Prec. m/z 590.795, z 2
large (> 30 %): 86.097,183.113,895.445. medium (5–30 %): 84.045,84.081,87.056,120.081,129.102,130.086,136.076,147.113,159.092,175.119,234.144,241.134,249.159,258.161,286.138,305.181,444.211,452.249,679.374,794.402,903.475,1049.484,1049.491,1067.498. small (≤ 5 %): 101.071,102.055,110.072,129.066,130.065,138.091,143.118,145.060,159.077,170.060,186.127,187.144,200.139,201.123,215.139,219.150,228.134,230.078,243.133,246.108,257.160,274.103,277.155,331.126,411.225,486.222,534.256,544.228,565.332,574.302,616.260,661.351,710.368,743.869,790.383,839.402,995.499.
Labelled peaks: {"y1 +K": 147.113, "y2 +S": 234.144, "y3 +A": 305.181, "y4 +F": 452.249, "y5 +L": 565.332, "y6 +N": 679.374, "y7 +D": 794.402, "y8 +T": 895.445, "y9 +D(cam)": 1067.498, "y9^2": 534.256, "b2 +LD(cam)": 286.138, "b5 +TDN": 616.260, "y1-18": 129.102, "y1-17": 130.086, "y9-18": 1049.491, "int AS": 159.077, "int NL-28": 200.139, "int NL": 228.134, "int DN": 230.078, "int D(cam)T-28": 246.108, "int D(cam)T": 274.103, "int TDN": 331.126, "int TDNL": 444.211, "imm(K-17)": 84.081, "imm(L/I)": 86.097, "imm(N)": 87.056, "imm(F)": 120.081}
ID: LD(cam)TDNLFASK (prob. 90%)
Modifications: carbamidomethylation on D2
Calculated monoisotopic mass: 1179.5772 Da
Bond coverage: 9 of 9
Precursor neutral mass: 1179.575 Da
Residues whose order the peaks leave open: none

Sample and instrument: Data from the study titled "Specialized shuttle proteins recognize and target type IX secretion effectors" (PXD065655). The sample was obtained from Flavobacterium johnsoniae. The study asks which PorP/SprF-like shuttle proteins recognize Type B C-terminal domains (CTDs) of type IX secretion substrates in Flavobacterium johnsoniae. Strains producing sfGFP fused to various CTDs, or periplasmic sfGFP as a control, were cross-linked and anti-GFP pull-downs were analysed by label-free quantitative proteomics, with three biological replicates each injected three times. Recorded for this sample: strain: CJ1827 (streptomycin-resistant derivative of ATCC 17061); material: cell lysate; medium: Casitone Yeast Extract (CYE); extract: anti-GFP co-immunoprecipitation after DSSO cross-linking. Proteins were cut into peptides with trypsin. Measurements were performed with Q Exactive Plus as the instrument. Where isotope peaks gave a fragment's charge, it was converted to its singly charged m/z.